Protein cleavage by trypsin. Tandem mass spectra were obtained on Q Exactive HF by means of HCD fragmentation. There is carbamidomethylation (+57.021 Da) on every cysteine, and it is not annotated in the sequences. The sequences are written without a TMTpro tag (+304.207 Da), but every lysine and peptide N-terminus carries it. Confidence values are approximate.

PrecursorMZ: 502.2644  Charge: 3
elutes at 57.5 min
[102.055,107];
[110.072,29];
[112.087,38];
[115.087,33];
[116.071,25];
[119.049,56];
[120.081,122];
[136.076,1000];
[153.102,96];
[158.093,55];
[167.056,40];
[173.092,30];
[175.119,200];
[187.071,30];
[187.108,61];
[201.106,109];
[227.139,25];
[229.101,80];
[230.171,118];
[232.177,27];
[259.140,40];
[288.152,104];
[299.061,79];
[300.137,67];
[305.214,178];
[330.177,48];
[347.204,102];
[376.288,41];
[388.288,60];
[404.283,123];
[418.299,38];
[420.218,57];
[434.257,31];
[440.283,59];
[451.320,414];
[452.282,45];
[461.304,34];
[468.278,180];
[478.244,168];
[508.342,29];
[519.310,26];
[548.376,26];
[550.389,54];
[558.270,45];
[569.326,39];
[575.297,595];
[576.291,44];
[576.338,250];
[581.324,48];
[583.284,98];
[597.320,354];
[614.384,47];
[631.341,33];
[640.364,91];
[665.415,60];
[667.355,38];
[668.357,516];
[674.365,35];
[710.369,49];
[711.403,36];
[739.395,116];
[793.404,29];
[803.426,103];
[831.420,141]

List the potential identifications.
YEAYVPMATR
Chance of being right: 0.99
Other candidates: none found

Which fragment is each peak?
{"y1": 175.119, "y3": 347.204, "y4": 478.244, "y5": 575.297, "y5^2+": 288.152, "y6": 674.365, "b1": 468.278, "b2": 597.320, "b3": 668.357, "b4": 831.420, "y1-NH3": 158.093, "y2-NH3": 259.140, "y3-NH3": 330.177, "y5-NH3": 558.270, "a1": 440.283, "a2": 569.326, "a3": 640.364, "a4": 803.426, "internal AT": 173.092, "internal PM-CO": 201.106, "internal PM": 229.101, "internal PMA": 300.137, "Imm-E": 102.055, "Imm-R-NH3": 112.087, "Imm-Y": 136.076, "tag ion": 305.214}

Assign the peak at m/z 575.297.
At m/z 575.297 the ion is y5, which denotes the last 5 residues (PMATR), charge 1+.